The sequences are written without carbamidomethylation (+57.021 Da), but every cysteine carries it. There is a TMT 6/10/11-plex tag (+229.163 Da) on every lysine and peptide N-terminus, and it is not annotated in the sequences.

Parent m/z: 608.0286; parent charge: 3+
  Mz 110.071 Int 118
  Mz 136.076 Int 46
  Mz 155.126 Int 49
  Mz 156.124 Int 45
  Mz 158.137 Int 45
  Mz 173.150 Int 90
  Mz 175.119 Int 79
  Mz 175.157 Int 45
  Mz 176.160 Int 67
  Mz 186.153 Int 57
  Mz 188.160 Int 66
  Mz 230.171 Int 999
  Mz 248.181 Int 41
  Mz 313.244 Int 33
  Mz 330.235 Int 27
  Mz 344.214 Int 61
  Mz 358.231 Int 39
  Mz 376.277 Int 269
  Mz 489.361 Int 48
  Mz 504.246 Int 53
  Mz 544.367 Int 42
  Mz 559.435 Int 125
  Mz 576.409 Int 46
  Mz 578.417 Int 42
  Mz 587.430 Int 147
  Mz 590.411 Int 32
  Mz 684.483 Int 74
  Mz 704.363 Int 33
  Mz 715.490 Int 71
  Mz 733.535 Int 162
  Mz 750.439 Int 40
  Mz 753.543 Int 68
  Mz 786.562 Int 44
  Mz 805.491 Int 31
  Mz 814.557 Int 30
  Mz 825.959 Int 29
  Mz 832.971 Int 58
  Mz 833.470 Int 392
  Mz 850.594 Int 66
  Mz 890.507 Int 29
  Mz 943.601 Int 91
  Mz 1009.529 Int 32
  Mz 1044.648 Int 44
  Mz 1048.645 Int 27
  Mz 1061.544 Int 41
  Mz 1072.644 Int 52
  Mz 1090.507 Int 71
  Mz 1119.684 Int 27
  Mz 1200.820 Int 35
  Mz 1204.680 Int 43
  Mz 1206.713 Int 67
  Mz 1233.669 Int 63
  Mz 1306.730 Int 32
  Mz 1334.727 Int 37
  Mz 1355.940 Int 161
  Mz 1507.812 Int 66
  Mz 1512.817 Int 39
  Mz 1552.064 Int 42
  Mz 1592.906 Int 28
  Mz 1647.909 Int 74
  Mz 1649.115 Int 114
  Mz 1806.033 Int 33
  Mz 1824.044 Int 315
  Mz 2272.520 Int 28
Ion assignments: 376.277: y1 +K, 489.361: y2 +L, 590.411: y3 +T, 750.439: y4 +C, 358.231: b1 +Q, 715.490: b2 +K, 814.557: b3 +V, 943.601: b4 +E, 1072.644: b5 +E, 330.235: a1, 786.562: a3, 1044.648: a5, 230.171: intact tag
Matches:
- QKVEECTLK 0.90
PTMs: only the fixed ones; Elemental formula: C71[13C]12H143N16[15N]3O23S; Calculated mass: 1821.0639 Da; Precursor mass error: +0.1 ppm; Matched intensity: 33%; Cleavages seen: 8 of 8; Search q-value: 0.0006; From protein: Guanine nucleotide exchange factor VAV2 (VAV2, P52735); Neutral mass: 1821.064 Da; Order taken from the database: none

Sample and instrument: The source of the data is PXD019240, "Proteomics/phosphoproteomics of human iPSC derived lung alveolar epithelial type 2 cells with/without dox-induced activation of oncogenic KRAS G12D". Organism: Homo sapiens. Sample details: strain: iPSC line with NKX2-1 GFP and SFTPC tdTomato reporters; material: iPSC-derived alveolar epithelial type 2 cells; genotype: doxycycline-inducible KRAS G12D in AAVS1; extract: whole proteome; tmt mix: doxycycline vs vehicle. Proteins were subjected to digestion with trypsin. Which instrument? Q Exactive HF-X. Fragment m/z values are singly charged equivalents where a charge could be assigned, and as recorded otherwise.